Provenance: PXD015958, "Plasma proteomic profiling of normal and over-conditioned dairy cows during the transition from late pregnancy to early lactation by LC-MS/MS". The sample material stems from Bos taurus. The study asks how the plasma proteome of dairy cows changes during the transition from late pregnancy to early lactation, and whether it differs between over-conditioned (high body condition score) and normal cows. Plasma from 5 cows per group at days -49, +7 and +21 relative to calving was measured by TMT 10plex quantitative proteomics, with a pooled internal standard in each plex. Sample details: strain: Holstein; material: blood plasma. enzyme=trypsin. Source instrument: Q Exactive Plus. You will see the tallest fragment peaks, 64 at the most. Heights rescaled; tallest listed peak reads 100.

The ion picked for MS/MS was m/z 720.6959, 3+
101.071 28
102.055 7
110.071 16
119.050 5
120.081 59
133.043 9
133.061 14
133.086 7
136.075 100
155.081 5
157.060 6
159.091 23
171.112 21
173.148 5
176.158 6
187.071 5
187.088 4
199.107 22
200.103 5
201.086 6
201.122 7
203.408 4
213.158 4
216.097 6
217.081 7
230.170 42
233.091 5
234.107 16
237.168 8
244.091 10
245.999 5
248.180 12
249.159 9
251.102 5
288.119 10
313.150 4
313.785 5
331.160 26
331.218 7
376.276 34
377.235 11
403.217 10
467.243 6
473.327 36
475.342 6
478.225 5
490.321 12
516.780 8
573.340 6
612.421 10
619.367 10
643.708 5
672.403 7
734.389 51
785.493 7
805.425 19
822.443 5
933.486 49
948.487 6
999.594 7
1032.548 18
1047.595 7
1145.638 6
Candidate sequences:
* [TMT6plex]-FIEDAQVLYSSEAFPTN - firm, 99%
Chemical formula: C96[13C]4H147N20[15N]O32
Calculated mass: 2159.0626 Da
Residues whose order the peaks leave open: Y9-A13
Fragment matches: [(133.061, "y1"), (234.107, "y2"), (331.160, "y3"), (478.225, "y4"), (377.235, "b1"), (490.321, "b2"), (619.367, "b3"), (734.389, "b4"), (805.425, "b5"), (933.486, "b6"), (1032.548, "b7"), (1145.638, "b8"), (216.097, "y2-H2O"), (217.081, "y2-NH3"), (313.150, "y3-H2O"), (171.112, "int PT-CO"), (187.071, "int DA"), (199.107, "int PT"), (200.103, "int AQ"), (201.086, "int EA"), (213.158, "int VL"), (233.091, "int YS-H2O"), (251.102, "int YS"), (288.119, "int SEA"), (101.071, "immonium Q"), (102.055, "immonium E"), (120.081, "immonium F"), (136.075, "immonium Y"), (230.170, "whole tag")]